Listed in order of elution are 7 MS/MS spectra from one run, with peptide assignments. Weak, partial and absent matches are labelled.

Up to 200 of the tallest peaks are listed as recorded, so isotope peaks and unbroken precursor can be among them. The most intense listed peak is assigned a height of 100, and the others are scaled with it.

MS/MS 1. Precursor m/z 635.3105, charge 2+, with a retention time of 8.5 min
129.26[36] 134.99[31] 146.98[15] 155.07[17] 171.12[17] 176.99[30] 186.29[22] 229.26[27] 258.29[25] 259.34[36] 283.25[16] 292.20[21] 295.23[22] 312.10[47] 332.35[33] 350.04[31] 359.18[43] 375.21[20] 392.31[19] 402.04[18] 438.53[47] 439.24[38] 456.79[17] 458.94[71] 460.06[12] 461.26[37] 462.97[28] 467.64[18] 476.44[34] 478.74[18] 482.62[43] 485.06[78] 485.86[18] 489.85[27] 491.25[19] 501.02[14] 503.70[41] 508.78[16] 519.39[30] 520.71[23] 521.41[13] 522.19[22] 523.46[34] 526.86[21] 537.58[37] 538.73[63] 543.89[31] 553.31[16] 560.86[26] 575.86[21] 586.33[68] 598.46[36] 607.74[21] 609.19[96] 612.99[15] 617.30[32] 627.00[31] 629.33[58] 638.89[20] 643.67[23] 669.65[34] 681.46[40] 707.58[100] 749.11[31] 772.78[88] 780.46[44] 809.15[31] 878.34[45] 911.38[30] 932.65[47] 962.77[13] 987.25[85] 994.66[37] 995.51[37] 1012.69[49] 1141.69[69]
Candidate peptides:
#1 QETELNGGFFK, probability 90%
Chemical formula: C57H84N14O19
Share of listed intensity explained: 11%
Matched peaks:
669.65 → y6
911.38 → y8
1012.69 → y9
1141.69 → y10
258.29 → b2
359.18 → b3
129.26 → y1-H2O

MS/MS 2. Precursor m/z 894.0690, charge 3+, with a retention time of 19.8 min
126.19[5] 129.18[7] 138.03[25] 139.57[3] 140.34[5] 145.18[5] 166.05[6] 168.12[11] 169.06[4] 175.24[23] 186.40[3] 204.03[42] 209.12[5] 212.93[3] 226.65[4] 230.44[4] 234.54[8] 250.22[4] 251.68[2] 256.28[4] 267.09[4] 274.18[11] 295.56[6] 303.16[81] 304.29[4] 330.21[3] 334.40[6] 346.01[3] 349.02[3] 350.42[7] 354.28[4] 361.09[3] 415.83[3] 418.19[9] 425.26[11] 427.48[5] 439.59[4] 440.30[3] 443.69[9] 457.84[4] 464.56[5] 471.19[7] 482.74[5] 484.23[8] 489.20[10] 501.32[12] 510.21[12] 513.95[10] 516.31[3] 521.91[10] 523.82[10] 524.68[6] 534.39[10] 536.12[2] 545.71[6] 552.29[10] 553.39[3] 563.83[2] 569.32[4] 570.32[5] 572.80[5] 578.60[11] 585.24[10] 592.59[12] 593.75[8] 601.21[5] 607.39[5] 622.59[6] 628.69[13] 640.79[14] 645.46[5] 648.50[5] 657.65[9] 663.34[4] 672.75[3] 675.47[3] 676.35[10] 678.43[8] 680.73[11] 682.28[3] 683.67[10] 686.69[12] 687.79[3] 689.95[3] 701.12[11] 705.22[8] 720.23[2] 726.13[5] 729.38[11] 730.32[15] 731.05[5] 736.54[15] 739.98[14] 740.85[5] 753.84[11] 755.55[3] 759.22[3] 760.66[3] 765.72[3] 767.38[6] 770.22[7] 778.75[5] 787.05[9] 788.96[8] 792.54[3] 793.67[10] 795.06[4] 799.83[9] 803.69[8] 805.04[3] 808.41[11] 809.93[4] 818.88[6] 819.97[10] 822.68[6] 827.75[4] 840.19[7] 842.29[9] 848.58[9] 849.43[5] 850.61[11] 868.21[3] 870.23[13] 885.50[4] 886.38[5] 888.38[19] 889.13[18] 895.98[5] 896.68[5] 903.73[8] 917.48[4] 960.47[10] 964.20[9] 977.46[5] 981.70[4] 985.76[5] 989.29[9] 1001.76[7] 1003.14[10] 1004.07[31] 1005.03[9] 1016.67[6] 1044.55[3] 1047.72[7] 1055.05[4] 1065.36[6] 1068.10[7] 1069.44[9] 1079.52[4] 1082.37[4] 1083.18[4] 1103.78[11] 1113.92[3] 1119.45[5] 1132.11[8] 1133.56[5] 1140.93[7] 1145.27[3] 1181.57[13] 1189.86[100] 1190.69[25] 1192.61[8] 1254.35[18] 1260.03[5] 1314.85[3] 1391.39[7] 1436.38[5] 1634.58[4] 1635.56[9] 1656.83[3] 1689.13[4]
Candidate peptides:
#1 GSEEYRAPRPQSEESWDEEDKR, probability 99%
Chemical formula: C111H166N34O44
Share of listed intensity explained: 23%
Matched peaks:
175.24 → y1
303.16 → y2
418.19 → y3
676.35 → y5
977.46 → y7
145.18 → b2
274.18 → b3
523.82 → b9²⁺
1003.14 → b17²⁺
1132.11 → b19²⁺
1189.86 → b20²⁺
960.47 → y7-NH3
705.22 → y11²⁺ or b6-NH3
793.67 → b20³⁺ or b7
888.38 → precursor-H2O³⁺

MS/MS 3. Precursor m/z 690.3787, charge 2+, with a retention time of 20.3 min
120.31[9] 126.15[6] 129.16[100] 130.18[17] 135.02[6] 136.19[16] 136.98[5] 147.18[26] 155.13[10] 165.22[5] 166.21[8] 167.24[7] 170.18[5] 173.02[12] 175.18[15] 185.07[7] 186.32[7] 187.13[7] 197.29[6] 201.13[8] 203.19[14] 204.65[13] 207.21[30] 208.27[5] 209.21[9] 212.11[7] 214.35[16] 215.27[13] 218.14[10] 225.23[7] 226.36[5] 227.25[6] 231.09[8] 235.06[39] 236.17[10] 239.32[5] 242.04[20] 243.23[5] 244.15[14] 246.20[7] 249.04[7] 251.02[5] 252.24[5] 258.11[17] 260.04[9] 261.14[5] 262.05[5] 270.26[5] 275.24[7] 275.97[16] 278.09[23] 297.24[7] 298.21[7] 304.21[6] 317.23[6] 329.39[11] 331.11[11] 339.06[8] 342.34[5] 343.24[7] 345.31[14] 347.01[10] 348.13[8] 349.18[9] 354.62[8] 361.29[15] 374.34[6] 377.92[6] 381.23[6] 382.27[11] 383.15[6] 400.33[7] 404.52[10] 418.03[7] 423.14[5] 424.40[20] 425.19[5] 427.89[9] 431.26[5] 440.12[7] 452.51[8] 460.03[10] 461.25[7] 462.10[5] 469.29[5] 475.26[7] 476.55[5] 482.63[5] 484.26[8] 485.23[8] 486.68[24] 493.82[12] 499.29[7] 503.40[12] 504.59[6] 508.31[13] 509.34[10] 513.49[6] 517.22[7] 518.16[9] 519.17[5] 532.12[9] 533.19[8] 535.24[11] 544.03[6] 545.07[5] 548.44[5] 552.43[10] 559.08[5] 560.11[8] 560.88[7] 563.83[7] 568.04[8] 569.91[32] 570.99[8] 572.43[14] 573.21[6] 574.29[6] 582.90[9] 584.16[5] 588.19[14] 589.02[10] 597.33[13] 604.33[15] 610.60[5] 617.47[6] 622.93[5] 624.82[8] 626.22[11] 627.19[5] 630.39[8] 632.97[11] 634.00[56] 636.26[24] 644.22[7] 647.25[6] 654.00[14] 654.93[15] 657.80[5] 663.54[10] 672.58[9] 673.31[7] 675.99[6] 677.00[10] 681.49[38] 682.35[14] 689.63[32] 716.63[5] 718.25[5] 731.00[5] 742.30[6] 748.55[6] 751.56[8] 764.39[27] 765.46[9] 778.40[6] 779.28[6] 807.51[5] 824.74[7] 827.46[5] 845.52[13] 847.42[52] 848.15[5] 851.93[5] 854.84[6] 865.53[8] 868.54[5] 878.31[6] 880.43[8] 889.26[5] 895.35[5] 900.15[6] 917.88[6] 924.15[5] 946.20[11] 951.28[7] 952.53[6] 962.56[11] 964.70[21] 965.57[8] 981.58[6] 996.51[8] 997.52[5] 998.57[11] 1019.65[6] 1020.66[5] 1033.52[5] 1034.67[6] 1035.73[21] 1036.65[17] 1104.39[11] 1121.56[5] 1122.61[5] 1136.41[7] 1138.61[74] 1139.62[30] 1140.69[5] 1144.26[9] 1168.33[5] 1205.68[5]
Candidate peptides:
#1 KFALSSPSKSAEK, probability 90%
Chemical formula: C61H102N16O20
Share of listed intensity explained: 8%
Matched peaks:
626.22 → y12²⁺
460.03 → b4
634.00 → b6
946.20 → b9
258.11 → b2-H2O or y2-H2O
275.97 → y2 or b2
347.01 → y3 or b3
1104.39 → y11 or b11
681.49 → precursor-H2O²⁺

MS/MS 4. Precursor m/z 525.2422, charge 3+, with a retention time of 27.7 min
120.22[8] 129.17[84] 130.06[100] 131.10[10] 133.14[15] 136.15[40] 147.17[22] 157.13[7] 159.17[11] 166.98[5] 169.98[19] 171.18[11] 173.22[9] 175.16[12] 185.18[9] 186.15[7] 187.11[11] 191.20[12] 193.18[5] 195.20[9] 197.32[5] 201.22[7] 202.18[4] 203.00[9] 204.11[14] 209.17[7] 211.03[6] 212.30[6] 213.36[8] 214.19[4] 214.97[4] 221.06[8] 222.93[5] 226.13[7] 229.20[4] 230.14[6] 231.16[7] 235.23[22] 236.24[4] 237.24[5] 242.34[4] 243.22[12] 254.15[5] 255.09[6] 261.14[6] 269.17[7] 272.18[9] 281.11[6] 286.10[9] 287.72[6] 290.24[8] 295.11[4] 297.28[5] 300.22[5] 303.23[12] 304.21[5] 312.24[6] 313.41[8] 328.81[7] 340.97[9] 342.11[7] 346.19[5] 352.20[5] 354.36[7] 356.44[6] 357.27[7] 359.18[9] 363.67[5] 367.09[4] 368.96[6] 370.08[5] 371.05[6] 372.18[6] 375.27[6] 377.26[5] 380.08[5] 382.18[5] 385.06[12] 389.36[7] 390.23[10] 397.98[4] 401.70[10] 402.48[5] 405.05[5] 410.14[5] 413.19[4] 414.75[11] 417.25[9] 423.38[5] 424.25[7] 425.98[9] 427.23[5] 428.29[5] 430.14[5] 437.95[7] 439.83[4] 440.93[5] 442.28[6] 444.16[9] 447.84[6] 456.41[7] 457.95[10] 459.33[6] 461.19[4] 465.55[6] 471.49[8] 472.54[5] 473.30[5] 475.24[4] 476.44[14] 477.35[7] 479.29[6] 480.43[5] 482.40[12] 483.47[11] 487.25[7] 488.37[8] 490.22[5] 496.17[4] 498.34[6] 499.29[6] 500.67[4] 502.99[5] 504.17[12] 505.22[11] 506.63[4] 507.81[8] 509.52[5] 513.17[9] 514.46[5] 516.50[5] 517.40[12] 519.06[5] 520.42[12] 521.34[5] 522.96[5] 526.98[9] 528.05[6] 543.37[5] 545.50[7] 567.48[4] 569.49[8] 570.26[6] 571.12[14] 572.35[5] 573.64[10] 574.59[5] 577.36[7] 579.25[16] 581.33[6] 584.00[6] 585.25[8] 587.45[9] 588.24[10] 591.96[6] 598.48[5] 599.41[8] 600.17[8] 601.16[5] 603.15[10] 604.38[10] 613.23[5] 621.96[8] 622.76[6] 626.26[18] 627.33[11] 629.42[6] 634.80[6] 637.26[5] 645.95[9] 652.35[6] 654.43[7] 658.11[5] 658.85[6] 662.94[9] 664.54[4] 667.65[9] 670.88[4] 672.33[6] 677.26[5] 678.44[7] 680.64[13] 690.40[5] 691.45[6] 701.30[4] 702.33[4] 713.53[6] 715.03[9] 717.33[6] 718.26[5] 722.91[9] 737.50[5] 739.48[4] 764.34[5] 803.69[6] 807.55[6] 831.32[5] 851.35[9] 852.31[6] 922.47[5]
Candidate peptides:
#1 AGQM(ox)M(ox)TASPSPGPGPR, probability 90%
Chemical formula: C63H104N20O23S2
Share of listed intensity explained: 7%
Matched peaks:
175.16 → y1
272.18 → y2
851.35 → y9
922.47 → y10
129.17 → b2

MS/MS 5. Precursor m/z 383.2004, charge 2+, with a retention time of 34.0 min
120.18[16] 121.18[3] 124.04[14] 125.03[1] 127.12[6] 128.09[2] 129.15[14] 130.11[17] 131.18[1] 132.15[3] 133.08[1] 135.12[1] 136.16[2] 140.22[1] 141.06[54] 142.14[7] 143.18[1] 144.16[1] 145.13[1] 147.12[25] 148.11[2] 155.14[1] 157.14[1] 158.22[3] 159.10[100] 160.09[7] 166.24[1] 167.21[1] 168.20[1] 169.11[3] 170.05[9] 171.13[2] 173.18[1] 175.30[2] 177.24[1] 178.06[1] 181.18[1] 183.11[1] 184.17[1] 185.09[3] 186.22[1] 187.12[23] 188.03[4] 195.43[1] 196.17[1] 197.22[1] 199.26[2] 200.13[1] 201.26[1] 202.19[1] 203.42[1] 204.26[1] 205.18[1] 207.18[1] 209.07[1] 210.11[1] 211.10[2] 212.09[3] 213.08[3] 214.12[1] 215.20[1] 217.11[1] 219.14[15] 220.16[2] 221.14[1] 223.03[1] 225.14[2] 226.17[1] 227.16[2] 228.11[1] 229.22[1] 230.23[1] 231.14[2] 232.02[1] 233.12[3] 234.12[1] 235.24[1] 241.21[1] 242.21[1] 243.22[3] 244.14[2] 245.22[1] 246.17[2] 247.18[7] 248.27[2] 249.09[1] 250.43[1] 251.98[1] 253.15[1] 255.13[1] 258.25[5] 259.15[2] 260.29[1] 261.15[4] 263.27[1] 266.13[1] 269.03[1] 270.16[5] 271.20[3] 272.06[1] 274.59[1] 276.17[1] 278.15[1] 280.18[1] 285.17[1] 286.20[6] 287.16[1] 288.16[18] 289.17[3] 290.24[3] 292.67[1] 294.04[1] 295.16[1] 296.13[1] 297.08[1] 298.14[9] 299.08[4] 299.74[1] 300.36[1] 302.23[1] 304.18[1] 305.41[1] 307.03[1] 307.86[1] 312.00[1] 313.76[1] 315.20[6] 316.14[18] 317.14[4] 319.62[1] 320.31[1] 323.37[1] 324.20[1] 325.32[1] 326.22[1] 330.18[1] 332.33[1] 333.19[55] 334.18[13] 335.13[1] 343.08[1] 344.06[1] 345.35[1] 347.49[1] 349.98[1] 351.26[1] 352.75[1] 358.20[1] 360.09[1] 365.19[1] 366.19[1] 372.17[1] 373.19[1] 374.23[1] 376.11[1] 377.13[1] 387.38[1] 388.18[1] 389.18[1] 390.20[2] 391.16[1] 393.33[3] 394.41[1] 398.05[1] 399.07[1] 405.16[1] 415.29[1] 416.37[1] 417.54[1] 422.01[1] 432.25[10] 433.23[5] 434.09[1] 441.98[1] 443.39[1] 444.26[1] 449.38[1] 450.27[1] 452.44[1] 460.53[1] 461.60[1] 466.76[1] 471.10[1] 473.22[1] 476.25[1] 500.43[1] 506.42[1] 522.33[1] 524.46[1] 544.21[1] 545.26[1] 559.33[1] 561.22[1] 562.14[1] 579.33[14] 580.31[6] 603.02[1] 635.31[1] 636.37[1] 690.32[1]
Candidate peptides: not identified

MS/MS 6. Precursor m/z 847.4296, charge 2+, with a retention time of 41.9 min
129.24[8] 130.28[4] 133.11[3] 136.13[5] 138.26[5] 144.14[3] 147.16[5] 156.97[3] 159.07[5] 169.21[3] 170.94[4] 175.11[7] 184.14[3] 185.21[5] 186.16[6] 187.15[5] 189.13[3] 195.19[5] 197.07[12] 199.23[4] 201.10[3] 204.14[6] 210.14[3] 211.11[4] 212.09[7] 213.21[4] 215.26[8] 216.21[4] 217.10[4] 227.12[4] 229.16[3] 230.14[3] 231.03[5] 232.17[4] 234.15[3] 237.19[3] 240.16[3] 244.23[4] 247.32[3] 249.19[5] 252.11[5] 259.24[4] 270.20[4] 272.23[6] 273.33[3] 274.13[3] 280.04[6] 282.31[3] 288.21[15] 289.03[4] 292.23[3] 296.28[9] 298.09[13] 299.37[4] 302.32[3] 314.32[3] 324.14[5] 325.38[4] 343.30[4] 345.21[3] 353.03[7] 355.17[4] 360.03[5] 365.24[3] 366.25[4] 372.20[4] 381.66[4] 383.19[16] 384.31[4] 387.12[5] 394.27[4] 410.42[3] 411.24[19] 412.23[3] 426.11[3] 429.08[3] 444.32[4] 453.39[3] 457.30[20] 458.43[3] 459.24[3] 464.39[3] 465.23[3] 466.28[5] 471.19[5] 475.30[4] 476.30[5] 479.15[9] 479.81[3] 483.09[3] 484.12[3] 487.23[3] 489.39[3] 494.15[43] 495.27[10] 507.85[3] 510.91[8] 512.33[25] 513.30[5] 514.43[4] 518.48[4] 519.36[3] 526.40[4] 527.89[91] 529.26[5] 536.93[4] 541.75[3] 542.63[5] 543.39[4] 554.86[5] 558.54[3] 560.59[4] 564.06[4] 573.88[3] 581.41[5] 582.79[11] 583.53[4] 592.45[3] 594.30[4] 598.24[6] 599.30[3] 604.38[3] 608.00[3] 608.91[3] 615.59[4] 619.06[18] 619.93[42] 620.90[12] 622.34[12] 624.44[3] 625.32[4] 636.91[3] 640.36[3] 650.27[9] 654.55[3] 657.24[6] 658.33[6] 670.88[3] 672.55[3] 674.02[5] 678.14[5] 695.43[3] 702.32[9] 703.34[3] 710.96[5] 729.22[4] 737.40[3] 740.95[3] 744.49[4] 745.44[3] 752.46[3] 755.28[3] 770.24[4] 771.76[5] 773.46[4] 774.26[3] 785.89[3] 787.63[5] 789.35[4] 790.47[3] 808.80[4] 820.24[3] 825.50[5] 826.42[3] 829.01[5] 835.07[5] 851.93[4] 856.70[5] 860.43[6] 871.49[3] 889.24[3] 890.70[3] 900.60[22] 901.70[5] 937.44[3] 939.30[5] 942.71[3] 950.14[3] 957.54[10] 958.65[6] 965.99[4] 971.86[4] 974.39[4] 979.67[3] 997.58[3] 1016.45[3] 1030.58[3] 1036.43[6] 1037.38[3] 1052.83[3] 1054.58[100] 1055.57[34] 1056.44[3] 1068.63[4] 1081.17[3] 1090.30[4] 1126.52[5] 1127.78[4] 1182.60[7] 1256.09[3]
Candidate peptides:
#1 GAGQPRTSPGGADGGPRR, probability 70%
Matched peaks:
175.11 → y1
186.16 → b3
411.24 → b5
296.28 → b4-H2O
650.27 → b7-H2O
737.40 → b8-H2O
383.19 → a5
412.23 → b5 isotope

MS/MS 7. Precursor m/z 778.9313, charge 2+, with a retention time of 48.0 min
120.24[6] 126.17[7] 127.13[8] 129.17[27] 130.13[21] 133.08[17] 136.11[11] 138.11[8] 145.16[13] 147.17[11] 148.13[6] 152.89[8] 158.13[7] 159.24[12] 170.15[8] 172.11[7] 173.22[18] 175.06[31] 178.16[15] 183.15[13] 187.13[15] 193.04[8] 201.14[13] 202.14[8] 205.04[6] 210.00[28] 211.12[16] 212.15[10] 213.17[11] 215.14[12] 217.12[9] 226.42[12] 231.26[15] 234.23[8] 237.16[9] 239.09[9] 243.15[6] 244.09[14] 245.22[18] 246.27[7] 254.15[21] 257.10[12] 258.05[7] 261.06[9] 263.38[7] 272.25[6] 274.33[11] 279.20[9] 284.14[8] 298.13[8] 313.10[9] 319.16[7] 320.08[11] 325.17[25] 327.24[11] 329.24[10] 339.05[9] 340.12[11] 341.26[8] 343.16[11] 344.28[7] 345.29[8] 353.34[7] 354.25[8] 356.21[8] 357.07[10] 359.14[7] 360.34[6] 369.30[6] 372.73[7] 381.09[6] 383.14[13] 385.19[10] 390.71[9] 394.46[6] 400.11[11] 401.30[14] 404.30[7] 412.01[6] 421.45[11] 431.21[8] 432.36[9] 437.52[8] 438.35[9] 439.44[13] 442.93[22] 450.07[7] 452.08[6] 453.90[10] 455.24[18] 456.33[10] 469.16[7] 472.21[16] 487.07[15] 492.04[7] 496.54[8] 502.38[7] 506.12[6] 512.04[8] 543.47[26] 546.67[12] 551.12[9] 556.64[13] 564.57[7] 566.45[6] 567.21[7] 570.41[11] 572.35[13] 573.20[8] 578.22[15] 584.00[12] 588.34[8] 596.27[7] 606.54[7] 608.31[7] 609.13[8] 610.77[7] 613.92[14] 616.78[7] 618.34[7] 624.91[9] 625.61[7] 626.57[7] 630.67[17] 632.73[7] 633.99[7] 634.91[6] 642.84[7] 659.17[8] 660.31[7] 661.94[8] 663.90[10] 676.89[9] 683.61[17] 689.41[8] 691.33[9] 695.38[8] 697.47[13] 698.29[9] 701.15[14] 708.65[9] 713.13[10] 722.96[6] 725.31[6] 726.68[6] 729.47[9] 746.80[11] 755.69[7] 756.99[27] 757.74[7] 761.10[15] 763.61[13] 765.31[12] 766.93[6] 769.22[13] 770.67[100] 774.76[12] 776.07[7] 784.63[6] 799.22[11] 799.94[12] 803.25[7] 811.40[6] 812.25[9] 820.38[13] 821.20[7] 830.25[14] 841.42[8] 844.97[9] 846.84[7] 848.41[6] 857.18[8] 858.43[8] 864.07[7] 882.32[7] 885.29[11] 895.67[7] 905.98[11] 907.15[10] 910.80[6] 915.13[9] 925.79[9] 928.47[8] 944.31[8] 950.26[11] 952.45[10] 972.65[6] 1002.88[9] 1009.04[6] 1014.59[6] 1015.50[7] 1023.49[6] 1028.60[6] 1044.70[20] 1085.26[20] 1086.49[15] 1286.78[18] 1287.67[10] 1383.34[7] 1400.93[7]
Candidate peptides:
#1 NRELTITWAPLSR, probability 99%
Chemical formula: C69H113N21O20
Share of listed intensity explained: 10%
Matched peaks:
175.06 → y1
472.21 → y4
543.47 → y5
729.47 → y6
1044.70 → y9
1286.78 → y11
400.11 → b3
1014.59 → b8
158.13 → y1-NH3
254.15 → b2-NH3
383.14 → b3-NH3
596.27 → b5-H2O
811.40 → b7-NH3
243.15 → a2
159.24 → immonium W
1287.67 → y11 isotope

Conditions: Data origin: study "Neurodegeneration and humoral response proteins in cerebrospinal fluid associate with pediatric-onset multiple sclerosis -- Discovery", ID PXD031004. The material is from Homo sapiens. Conditions of this sample: material: cerebrospinal fluid; time: first demyelinating attack. Digested with trypsin. The mass spectrometer used for acquisition was Orbitrap Fusion. The fragment scans are low resolution (about ±0.5 m/z).